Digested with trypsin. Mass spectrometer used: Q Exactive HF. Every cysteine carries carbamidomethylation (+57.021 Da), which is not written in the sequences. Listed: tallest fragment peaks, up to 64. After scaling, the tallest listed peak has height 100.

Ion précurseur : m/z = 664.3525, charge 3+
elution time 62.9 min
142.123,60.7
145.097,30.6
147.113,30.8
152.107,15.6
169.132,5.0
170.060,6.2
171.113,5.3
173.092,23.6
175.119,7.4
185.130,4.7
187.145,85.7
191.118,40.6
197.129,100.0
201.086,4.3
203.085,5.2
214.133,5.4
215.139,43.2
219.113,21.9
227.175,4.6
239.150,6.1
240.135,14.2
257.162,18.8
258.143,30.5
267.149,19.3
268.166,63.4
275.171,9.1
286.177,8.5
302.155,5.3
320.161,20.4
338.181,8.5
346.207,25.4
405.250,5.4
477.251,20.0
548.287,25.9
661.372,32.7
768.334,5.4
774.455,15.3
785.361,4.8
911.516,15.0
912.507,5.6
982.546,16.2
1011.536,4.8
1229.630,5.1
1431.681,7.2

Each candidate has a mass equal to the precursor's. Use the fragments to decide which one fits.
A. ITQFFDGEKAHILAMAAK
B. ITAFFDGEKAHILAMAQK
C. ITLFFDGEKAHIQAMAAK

ITAFFDGEKAHILAMAQK, listed as B. How many b and y ions match? 3 for A, 11 for B and 3 for C.

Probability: 99%
Identified fragments: {"b2-H2O": 197.129, "a2": 187.145, "b3-H2O": 268.166, "b2": 215.139, "internal AF-CO": 191.118, "y6": 661.372, "y1": 147.113, "internal TA-CO": 145.097, "y2-NH3": 258.143, "y5": 548.287, "y3": 346.207, "internal TA": 173.092, "internal AF": 219.113, "internal TAF": 320.161, "y4": 477.251, "y2-H2O": 257.162, "y9": 982.546, "y7": 774.455, "y8": 911.516, "y2": 275.171, "b3": 286.177, "internal AM": 203.085, "internal LA": 185.130, "internal IL": 227.175}